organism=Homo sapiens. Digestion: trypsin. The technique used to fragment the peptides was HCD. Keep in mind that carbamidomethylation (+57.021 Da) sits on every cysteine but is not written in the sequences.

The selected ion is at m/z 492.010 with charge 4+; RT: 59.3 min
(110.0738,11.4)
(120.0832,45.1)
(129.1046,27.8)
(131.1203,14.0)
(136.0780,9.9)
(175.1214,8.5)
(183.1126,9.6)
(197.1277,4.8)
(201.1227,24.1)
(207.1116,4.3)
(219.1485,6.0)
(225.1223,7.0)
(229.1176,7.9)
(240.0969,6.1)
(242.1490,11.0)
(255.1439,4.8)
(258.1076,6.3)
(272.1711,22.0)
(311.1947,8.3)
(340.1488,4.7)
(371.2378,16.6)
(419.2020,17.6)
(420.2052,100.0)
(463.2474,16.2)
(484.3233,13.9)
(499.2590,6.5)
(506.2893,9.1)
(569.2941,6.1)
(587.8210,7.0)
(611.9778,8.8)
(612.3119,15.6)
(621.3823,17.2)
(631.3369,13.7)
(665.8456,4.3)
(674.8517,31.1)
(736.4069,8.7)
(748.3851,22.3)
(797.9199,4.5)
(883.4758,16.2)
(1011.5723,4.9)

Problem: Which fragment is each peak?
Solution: y1 175.1214; y2 272.1711; y3 371.2378; y4 484.3233; y5 621.3823; y5++ 311.1947; y6 736.4069; y7 883.4758; y8 1011.5723; y8++ 506.2893; y9++ 587.8210; y10++ 631.3369; y11++ 674.8517; y12++ 748.3851; y12+++ 499.2590; y13++ 797.9199; b2 242.1490; y2-NH3 255.1439; y11-H2O++ 665.8456; b2-NH3 225.1223; VP internal 197.1277; EV-CO internal 201.1227; EV internal 229.1176; QE-H2O internal 240.0969; QE internal 258.1076

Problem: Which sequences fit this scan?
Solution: IQEVFSSYKFN[Deamidated]HLVPR
Conf.: firm, 99%
Alternatives: none close

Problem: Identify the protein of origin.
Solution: Protein farnesyltransferase subunit beta (FNTB, P49356), residues 55 to 70.

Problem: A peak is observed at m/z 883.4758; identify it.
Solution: The peak at m/z 883.4758 comes from y7, that is, the last 7 residues (FNHLVPR), charge 1+.

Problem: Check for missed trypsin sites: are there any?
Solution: The number of missed sites is 1: after K9.